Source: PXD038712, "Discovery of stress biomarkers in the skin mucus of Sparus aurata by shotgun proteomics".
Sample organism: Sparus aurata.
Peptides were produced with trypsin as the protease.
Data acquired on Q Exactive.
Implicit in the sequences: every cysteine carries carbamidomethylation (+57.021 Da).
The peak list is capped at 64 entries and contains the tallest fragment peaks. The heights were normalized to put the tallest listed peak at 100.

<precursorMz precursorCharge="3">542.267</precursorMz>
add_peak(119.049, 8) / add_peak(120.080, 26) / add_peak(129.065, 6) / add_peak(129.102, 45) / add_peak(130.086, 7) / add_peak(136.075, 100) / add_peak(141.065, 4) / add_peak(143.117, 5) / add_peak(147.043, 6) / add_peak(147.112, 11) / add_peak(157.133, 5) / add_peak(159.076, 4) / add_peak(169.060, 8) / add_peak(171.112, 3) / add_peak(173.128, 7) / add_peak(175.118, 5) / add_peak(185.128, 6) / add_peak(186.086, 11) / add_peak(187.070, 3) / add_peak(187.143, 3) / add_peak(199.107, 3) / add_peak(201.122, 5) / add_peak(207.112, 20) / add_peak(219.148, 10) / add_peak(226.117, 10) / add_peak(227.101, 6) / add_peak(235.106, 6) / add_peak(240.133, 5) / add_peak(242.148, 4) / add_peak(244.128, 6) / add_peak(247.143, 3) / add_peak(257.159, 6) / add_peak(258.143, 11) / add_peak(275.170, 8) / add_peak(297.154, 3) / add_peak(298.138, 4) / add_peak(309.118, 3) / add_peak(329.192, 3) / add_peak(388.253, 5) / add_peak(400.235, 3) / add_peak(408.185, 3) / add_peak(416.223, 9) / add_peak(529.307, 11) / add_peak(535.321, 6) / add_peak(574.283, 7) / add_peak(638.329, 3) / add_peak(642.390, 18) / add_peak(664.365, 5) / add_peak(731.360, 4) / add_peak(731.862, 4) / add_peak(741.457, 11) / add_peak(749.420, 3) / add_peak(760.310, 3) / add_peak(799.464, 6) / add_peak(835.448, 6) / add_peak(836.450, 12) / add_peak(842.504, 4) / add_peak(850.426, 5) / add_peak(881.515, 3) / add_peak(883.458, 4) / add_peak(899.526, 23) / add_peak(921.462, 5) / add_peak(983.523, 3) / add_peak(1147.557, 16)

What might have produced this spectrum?
YADKPEAGEEFIQK
Assignment confidence: almost certain
Close rivals: none in contention

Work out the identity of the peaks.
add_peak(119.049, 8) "?" / add_peak(120.080, 26) "immonium F" / add_peak(129.065, 6) "internal AG" / add_peak(129.102, 45) "y(1)-H2O" / add_peak(130.086, 7) "y(1)-NH3" / add_peak(136.075, 100) "immonium Y" / add_peak(141.065, 4) "?" / add_peak(143.117, 5) "?" / add_peak(147.043, 6) "?" / add_peak(147.112, 11) "y(1)" / add_peak(157.133, 5) "?" / add_peak(159.076, 4) "internal AD-CO" / add_peak(169.060, 8) "?" / add_peak(171.112, 3) "?" / add_peak(173.128, 7) "?" / add_peak(175.118, 5) "?" / add_peak(185.128, 6) "?" / add_peak(186.086, 11) "?" / add_peak(187.070, 3) "internal AD" / add_peak(187.143, 3) "?" / add_peak(199.107, 3) "internal PE-CO" / add_peak(201.122, 5) "?" / add_peak(207.112, 20) "a(2)" / add_peak(219.148, 10) "?" / add_peak(226.117, 10) "?" / add_peak(227.101, 6) "internal PE" / add_peak(235.106, 6) "b(2)" / add_peak(240.133, 5) "?" / add_peak(242.148, 4) "internal IQ" / add_peak(244.128, 6) "internal DK" / add_peak(247.143, 3) "?" / add_peak(257.159, 6) "y(2)-H2O" / add_peak(258.143, 11) "y(2)-NH3" / add_peak(275.170, 8) "y(2)" / add_peak(297.154, 3) "?" / add_peak(298.138, 4) "internal PEA" / add_peak(309.118, 3) "?" / add_peak(329.192, 3) "?" / add_peak(388.253, 5) "y(3)" / add_peak(400.235, 3) "?" / add_peak(408.185, 3) "?" / add_peak(416.223, 9) "?" / add_peak(529.307, 11) "?" / add_peak(535.321, 6) "y(4)" / add_peak(574.283, 7) "y(10)(2+)" / add_peak(638.329, 3) "y(11)(2+)" / add_peak(642.390, 18) "?" / add_peak(664.365, 5) "y(5)" / add_peak(731.360, 4) "y(13)(2+)" / add_peak(731.862, 4) "y(13)(2+) isotope" / add_peak(741.457, 11) "?" / add_peak(749.420, 3) "?" / add_peak(760.310, 3) "?" / add_peak(799.464, 6) "?" / add_peak(835.448, 6) "?" / add_peak(836.450, 12) "?" / add_peak(842.504, 4) "?" / add_peak(850.426, 5) "y(7)" / add_peak(881.515, 3) "?" / add_peak(883.458, 4) "?" / add_peak(899.526, 23) "?" / add_peak(921.462, 5) "y(8)" / add_peak(983.523, 3) "?" / add_peak(1147.557, 16) "y(10)"

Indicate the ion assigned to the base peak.
At m/z 136.075 the ion is immonium Y, which denotes the immonium ion of tyrosine.

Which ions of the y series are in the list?
y1, y2, y3, y4, y5, y7, y8, y10, y11 and y13.